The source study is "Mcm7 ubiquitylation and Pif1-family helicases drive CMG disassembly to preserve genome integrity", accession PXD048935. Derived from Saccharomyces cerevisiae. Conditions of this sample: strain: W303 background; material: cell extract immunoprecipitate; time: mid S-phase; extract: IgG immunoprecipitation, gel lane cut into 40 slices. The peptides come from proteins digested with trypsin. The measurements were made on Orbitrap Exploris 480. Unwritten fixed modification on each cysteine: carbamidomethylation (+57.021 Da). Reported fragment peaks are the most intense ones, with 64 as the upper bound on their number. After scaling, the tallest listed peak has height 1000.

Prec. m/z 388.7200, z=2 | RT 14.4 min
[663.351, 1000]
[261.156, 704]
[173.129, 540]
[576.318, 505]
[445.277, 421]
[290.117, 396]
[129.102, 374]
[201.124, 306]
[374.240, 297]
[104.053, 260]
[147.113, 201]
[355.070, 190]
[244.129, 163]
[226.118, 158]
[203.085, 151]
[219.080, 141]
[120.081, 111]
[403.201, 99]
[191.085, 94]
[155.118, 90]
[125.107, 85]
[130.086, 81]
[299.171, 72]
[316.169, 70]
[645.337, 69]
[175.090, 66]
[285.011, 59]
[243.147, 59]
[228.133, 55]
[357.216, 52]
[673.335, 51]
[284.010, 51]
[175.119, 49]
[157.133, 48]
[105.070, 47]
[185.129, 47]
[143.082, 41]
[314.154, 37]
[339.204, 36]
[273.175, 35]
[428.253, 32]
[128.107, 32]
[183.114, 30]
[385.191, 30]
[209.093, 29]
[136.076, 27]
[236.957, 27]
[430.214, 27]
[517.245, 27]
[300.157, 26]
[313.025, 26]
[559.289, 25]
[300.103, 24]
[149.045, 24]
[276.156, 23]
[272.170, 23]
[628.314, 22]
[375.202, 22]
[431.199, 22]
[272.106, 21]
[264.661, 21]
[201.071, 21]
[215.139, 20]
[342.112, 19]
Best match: LSMALNK (prob. 99%)
Mods: none
Theoretical neutral mass: 775.4262 Da
Backbone bonds with an ion: 6 of 6
Observed mass: 775.425 Da
Assignments: y6 663.35, y2 261.16, a2 173.13, y5 576.32, y4 445.28, SMA internal 290.12, y1-H2O 129.10, b2 201.12, y3 374.24, imm(M) 104.05, y1 147.11, y2-NH3 244.13, MA internal 203.09, SM internal 219.08, b4 403.20, SM-CO internal 191.09, y1-NH3 130.09, ALN internal 299.17, MAL internal 316.17, y6-H2O 645.34, MA-CO internal 175.09, y2-H2O 243.15, LN internal 228.13, y3-NH3 357.22, AL-CO internal 157.13, AL internal 185.13, b3-H2O 314.15, y4-NH3 428.25, b2-H2O 183.11, b4-H2O 385.19, MALN internal 430.21, y5-NH3 559.29, SMA-H2O internal 272.11, SM-H2O internal 201.07